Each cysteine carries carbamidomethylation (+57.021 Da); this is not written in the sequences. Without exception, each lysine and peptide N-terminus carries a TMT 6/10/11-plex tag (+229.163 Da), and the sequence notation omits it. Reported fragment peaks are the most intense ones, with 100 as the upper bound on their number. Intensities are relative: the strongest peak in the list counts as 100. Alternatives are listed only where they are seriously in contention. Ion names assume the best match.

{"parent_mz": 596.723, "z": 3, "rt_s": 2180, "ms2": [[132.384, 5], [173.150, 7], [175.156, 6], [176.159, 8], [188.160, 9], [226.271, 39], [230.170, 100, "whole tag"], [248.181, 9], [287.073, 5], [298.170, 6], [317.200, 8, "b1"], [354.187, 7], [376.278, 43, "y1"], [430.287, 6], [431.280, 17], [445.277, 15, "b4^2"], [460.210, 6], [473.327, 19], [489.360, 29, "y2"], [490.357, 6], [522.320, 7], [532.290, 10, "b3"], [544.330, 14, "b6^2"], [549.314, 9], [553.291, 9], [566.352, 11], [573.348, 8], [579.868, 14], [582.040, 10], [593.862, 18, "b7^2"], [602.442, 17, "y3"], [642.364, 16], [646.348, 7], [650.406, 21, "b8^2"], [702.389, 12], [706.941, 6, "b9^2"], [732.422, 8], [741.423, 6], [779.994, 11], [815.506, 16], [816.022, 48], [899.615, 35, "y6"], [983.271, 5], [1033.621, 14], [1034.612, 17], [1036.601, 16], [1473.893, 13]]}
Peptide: SSQKPTVLIK
Confidence: 0.99
Modified residues: only the fixed ones
Molecular formula: C73[13C]12H149N16[15N]3O21
Intensity explained: 43%
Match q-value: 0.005
From protein: Cytoplasmic dynein 2 intermediate chain 2 (DYNC2I2, Q96EX3)
Location: 468-477
Taxon: Homo sapiens
Measured neutral mass: 1787.147 Da

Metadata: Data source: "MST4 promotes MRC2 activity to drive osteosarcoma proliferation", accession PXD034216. Taxon: Homo sapiens. Conditions of this sample: strain: SaOS-2; material: osteosarcoma cells; tmt mix: MST4 overexpression and empty vector control, three replicates each. Digest: trypsin. Precursors were fragmented using HCD; instrument: Orbitrap Fusion.